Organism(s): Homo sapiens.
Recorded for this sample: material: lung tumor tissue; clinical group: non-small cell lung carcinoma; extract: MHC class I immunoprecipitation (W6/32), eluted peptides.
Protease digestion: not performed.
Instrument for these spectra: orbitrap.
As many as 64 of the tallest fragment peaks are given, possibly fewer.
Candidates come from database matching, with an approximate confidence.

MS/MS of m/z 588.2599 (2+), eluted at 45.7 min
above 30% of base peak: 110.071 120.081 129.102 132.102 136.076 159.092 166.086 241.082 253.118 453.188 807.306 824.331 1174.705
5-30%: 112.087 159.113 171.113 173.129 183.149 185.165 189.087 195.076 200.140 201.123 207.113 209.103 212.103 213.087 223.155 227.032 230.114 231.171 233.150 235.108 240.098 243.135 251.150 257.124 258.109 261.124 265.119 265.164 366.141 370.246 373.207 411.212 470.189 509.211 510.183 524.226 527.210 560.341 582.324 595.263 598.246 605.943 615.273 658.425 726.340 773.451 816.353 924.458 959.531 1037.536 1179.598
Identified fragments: imm(H) (110.071) | imm(F) (120.081) | imm(W) (159.092) | y1 (166.086) | y2-H2O (235.108) | y2 (253.118) | AAN internal (257.124) | b3 (453.188) | b4 (524.226) | b5 (595.263) | b7-NH3 (807.306) | b7 (824.331)
Potential peptides:
  WEHAANDVSF 99%
Explained intensity: 34%; Bonds covered: 6 of 9; Protein: Signal transducer and activator of transcription 1-alpha/beta (STAT1, P42224); Species: Homo sapiens; Residues whose order the peaks leave open: W1-H3, N6-D7